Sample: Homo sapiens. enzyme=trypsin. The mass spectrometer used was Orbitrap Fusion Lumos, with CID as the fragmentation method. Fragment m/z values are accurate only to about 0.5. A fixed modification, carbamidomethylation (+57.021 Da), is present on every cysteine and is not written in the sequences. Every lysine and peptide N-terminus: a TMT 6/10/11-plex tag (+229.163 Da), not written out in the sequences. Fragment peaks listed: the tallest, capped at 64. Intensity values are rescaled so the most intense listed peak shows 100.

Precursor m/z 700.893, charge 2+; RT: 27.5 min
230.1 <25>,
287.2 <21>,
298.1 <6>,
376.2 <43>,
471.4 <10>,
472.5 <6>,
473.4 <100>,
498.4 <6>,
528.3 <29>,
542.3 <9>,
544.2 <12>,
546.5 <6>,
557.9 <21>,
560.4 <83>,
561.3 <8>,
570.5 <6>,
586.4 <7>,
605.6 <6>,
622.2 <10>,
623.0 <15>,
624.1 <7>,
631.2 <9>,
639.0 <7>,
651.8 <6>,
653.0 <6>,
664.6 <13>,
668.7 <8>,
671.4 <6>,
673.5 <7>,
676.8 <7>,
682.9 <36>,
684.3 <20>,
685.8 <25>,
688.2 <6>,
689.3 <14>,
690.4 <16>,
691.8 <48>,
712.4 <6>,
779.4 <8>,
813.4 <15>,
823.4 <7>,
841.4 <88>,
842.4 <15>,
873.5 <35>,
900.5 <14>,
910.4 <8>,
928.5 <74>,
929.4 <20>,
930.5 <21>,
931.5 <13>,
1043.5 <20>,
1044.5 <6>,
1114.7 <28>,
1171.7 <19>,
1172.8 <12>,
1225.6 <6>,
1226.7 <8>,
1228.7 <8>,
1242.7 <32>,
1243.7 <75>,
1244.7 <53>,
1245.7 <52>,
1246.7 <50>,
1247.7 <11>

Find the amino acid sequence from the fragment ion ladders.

The neutral mass of the precursor (m/z 700.893, 2+) is 1399.771 Da.

We read the y series from the C-terminus, starting from water plus a proton (19.018):
y1 376.2: +357.2 = K(+229.16)
y2 473.4: +97.2 = P
y3 560.4: +87.0 = S
y4 689.3: +128.9 = E
y6 873.5: +184.2 = maybe A + L/I, or P + S; order not shown
y7 930.5: +57.0 = G
y9 1114.7: +184.2 = maybe A + L/I, or P + S; order not shown
Delta (MH+ - last y): 286.1 = G with the terminal +229.16

The b ions, taken from the N-terminus, build up from a proton (1.007):
b1 287.2: +286.2 = G with the terminal +229.16
b3 471.4: +184.2 = maybe A + L/I, or P + S; order not shown
b4 528.3: +56.9 = G
b6 712.4: +184.1 = maybe A + L/I, or P + S; order not shown
b7 841.4: +129.0 = E
b8 928.5: +87.1 = S
MH+ less water exceeds the last b ion by 454.3, corresponding to maybe K(+229.16) + P; order not shown

These steps get as far as G(184.2 Da)G(184.1 Da)ESPK, leaving the gaps open.

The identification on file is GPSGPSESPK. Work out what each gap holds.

184.2: PS, 184.085 by calculation
184.1: PS, 184.085 by calculation
The whole peptide comes to 1399.771 Da, against 1399.771 measured.

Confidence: secure
Assignments: 287.2: b1, 376.2: y1, 471.4: b3, 473.4: y2, 528.3: b4, 542.3: y3-H2O, 557.9: y9²⁺, 560.4: y3, 561.3: y3 iso1, 671.4: y4-H2O, 689.3: y4, 691.8: precursor-H2O²⁺, 712.4: b6, 823.4: b7-H2O, 841.4: b7, 842.4: b7 iso1, 873.5: y6, 900.5: a8, 910.4: b8-H2O, 928.5: b8, 929.4: b8 iso1, 930.5: y7, 931.5: y7 iso1, 1114.7: y9